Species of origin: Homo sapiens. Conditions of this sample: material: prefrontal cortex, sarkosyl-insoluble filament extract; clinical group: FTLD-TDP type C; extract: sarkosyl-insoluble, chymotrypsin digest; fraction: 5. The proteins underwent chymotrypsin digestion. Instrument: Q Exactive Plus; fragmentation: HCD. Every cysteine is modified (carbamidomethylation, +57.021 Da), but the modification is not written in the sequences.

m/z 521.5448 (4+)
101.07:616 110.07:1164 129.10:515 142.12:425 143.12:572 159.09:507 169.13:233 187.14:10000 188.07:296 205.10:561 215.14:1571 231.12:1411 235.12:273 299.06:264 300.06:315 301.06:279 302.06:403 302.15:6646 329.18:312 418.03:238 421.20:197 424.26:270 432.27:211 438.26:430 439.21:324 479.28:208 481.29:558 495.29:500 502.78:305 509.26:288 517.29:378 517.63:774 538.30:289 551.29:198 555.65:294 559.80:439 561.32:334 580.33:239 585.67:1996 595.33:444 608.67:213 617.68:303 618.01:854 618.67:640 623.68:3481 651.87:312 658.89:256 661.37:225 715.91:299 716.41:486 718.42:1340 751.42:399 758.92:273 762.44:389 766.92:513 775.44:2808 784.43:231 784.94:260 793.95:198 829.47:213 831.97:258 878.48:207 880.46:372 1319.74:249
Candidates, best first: {"TINPAKRITAHEALKHPW": "firm, 99%"}
PTMs: none
Elemental formula: C95H151N29O24
Error: +0.7 ppm
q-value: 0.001
Protein: Calcium/calmodulin-dependent protein kinase type II subunit beta (CAMK2B, Q13554)
Protein positions: 254-271
Species: Homo sapiens
Order not fixed by the main ion series: K6-A10, A13-K15
Interpreted peaks:
imm. H	110.07
imm. W	159.09
a2	187.14
y1	205.10
b2	215.14
internal-HP	235.12
y2	302.15
b3	329.18
y3-H2O	421.20
y3	439.21
y8++	509.26
precursor-NH3++++	517.29
y15+++	585.67
y16+++	623.68
y17+++	661.37
y6	751.42
y13-H2O++	784.94
y13++	793.95
y14++	829.47
y7	880.46